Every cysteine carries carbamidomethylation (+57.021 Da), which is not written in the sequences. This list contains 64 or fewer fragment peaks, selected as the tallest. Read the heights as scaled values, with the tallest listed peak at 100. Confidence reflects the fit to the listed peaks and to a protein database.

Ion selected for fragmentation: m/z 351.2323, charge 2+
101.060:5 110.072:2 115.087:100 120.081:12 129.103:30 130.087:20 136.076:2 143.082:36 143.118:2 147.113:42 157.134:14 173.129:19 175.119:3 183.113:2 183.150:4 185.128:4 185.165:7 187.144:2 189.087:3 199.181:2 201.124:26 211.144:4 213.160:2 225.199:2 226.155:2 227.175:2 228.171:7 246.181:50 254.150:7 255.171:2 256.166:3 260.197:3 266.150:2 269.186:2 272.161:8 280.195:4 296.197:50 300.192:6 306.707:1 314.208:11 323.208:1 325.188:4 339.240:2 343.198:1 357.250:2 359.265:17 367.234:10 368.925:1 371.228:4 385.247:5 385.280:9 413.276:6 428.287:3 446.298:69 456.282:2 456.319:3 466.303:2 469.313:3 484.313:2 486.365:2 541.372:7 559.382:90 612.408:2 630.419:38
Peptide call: AALSLVK
ID confidence: 0.99
Intensity explained: 88%
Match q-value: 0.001
Peaks accounted for: 115.087 [a2] | 129.103 [y1-H2O] | 130.087 [y1-NH3] | 143.082 [b2] | 147.113 [y1] | 157.134 [internal AL-CO] | 173.129 [internal LS-CO] | 183.113 [internal LS-H2O] | 185.128 [internal AL] | 185.165 [internal LV-CO] | 201.124 [internal LS] | 213.160 [internal LV] | 228.171 [a3] | 246.181 [y2] | 254.150 [internal ALS-H2O] | 256.166 [b3] | 272.161 [internal ALS] | 280.195 [y5^2] | 296.197 [internal LSL-H2O] | 300.192 [internal SLV] | 306.707 [y6-H2O^2] | 314.208 [internal LSL] | 325.188 [b4-H2O] | 343.198 [b4] | 359.265 [y3] | 385.247 [internal ALSL] | 413.276 [internal LSLV] | 428.287 [y4-H2O] | 446.298 [y4] | 456.282 [b5] | 541.372 [y5-H2O] | 559.382 [y5] | 612.408 [y6-H2O] | 630.419 [y6]

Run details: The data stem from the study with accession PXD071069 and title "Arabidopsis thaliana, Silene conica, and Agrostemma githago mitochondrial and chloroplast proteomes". Proteins were proteolysed with trypsin. For these measurements the instrument was Q Exactive HF and fragmentation was done by HCD.